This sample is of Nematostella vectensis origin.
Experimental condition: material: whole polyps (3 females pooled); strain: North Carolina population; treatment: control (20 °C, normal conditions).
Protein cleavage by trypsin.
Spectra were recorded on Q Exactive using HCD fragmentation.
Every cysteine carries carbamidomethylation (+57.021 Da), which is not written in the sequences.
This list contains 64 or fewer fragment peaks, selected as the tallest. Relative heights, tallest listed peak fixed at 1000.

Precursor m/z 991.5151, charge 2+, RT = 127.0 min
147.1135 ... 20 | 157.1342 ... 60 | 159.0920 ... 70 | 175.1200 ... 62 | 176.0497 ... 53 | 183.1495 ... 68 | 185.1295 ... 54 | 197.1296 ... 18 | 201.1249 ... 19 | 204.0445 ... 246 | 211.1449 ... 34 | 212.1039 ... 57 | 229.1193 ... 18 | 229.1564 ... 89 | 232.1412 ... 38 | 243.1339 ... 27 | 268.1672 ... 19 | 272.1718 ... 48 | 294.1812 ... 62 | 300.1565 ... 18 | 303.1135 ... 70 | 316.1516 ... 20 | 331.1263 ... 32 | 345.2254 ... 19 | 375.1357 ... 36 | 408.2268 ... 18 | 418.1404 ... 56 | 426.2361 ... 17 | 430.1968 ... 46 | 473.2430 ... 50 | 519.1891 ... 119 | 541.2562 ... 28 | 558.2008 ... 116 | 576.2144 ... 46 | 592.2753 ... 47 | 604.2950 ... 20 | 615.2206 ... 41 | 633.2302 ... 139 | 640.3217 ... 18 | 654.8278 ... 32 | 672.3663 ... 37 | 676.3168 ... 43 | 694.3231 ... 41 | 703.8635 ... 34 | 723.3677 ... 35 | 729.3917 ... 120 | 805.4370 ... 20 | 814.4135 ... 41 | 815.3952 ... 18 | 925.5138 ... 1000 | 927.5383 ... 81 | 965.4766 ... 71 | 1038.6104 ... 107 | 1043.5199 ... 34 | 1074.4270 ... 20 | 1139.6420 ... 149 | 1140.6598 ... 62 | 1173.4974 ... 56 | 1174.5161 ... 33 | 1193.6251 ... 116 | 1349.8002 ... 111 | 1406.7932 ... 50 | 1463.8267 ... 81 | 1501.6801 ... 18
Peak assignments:
175.1200: y1
232.1412: y2
345.2254: y3
672.3663: y6
729.3917: y7
925.5138: y9
1139.6420: y11
1406.7932: y14
1463.8267: y15
204.0445: b1
303.1135: b2
418.1404: b3
519.1891: b4
576.2144: b5
633.2302: b6
558.2008: b5-H2O
615.2206: b6-H2O
176.0497: a1
183.1495: internal PI-CO
197.1296: internal PV
211.1449: internal PI
212.1039: internal GGP
268.1672: internal GPI
316.1516: internal VDT
331.1263: internal DTGG
Candidate: [+43.0058]-CVDTGGPITIPVGPETLGR
Probability correct: 0.90
Runners-up: -
Mods: carbamylation on the N-terminus | Elemental formula: C84H140N24O29S | Theoretical neutral mass: 1980.9939 Da | Mass error: +11.0 ppm | Share of listed intensity explained: 61% | Cleavages seen: 13 of 18 | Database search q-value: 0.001 | Organism: Nematostella vectensis